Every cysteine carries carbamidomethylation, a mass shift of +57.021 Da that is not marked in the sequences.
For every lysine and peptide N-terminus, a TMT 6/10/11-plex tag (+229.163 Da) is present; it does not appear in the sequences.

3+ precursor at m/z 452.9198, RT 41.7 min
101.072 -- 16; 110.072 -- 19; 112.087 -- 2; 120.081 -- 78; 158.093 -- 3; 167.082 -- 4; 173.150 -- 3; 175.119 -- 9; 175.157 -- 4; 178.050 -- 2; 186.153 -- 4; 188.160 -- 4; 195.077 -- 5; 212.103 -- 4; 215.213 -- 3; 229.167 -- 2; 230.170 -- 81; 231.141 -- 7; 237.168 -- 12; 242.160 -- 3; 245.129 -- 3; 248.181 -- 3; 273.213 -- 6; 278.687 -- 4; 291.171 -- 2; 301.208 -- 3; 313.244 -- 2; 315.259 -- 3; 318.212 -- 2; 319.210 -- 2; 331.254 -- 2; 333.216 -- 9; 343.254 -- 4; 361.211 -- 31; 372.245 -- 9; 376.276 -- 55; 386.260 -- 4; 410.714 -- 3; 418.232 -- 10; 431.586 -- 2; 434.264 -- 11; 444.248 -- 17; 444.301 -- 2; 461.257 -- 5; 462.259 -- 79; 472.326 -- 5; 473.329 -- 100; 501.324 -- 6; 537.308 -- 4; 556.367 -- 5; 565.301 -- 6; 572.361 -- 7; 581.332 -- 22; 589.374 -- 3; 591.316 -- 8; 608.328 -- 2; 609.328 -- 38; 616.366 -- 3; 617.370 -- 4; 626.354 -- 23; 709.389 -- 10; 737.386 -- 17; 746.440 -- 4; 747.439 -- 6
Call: MTFQM[+15.9949]PK - 99%
PTMs: oxidation on M5
Elemental formula: C55[13C]8H103N11[15N]2O15S2
Theoretical neutral mass: 1355.7347 Da
Mass error: +2.1 ppm
Protein: Myozenin-1 (Myoz1, Q9JK37)
Location: 235-241
Precursor neutral mass: 1355.738 Da
Fragment annotation:
imm(Q): 101.072
imm(F): 120.081
whole tag: 230.170
y2(2+): 237.168
a1: 333.216
b1: 361.211
y1: 376.276
precursor-64(3+): 431.586
a2: 434.264
b2-18: 444.248
b2: 462.259
y2: 473.329
y3-64: 556.367
a3: 581.332
b3-18: 591.316
b3: 609.328
a4: 709.389
b4: 737.386

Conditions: The specimen is from Mus musculus. Sample conditions: material: skeletal muscle. Proteins were digested with trypsin. The spectra were recorded on Q Exactive HF.